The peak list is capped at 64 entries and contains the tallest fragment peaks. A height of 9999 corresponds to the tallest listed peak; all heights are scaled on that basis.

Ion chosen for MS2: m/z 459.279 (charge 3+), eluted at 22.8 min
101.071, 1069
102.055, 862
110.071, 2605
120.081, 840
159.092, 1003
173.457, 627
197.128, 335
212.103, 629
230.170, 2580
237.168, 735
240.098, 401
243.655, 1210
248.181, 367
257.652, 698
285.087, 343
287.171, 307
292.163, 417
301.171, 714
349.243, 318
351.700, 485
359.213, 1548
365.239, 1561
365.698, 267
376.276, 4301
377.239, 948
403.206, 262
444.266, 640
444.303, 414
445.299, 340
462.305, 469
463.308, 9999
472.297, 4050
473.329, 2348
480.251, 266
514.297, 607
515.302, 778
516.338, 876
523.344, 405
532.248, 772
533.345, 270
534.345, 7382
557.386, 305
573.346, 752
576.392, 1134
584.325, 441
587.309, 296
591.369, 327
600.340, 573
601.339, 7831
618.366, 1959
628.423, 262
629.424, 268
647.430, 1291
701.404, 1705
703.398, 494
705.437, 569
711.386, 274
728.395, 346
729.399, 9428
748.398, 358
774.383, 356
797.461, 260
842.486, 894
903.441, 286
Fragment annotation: 101.071: immonium Q | 102.055: immonium E | 230.170: whole tag | 359.213: b1 | 376.276: y1 | 444.303: a2 | 445.299: y2-H2O | 463.308: y2 | 472.297: b2 | 516.338: y3-H2O | 534.345: y3 | 573.346: a3 | 601.339: b3 | 629.424: y4-H2O | 647.430: y4 | 701.404: a4 | 711.386: b4-H2O | 729.399: b4 | 842.486: b5
Peptide matches: {"[+229.1629]-ELEQLASK[+229.1629]": "high, 99%"}
PTMs: a TMT 6/10/11-plex tag on the N-terminus and a TMT 6/10/11-plex tag on K8; Elemental formula: C55[13C]8H108N12[15N]2O19; Monoisotopic mass: 1374.8124 Da; Matched intensity: 65%; Bond coverage: 7 of 7; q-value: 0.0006; Source protein: Actin-related protein T2 (ACTRT2, Q8TDY3); Organism: Homo sapiens
Further peaks fit a co-eluting peptide: [+229.1629]-ILTATIENNR, 3+, precursor 458.60. Ions: 403.206: y3 | 532.248: y4 | 557.386: b3 | 628.423: b4

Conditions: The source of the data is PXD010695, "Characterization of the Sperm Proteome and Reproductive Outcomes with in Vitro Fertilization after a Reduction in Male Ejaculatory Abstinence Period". The biological source of the sample is Homo sapiens. Sperm proteins digested with trypsin; label-free LC-MS/MS proteomics and analysis of lysine modifications (trimethyl, butyryl, propionyl, malonyl). The sample: material: sperm from semen; clinical group: normal. Enzymatic digestion was performed using trypsin. The fragmentation method was HCD, and the measurements were made on Orbitrap Fusion.